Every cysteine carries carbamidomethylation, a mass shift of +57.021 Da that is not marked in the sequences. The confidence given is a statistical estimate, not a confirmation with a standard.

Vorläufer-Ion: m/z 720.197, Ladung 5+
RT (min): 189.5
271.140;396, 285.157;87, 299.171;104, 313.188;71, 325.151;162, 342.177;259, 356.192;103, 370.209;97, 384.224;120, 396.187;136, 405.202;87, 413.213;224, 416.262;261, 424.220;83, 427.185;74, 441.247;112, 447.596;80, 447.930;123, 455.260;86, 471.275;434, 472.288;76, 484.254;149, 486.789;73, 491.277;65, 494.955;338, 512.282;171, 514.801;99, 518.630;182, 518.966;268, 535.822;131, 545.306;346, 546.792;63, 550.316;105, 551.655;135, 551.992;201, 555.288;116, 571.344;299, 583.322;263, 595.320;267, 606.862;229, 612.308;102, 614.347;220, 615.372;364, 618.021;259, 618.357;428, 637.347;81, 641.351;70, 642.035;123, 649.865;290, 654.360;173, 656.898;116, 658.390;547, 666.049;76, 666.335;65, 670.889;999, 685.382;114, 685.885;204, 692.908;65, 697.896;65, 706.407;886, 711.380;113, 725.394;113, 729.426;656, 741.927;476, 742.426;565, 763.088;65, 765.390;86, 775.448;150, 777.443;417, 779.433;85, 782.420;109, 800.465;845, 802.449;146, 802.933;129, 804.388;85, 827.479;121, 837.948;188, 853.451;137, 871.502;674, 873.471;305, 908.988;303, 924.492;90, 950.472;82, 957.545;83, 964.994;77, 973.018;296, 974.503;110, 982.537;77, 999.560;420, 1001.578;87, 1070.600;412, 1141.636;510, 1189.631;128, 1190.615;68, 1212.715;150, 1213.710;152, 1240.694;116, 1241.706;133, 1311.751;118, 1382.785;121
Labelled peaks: none
Peptide: unidentified
Measured neutral mass: 3595.949 Da

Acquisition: The sample was digested using trypsin. Spectra were recorded on Q Exactive HF using HCD fragmentation.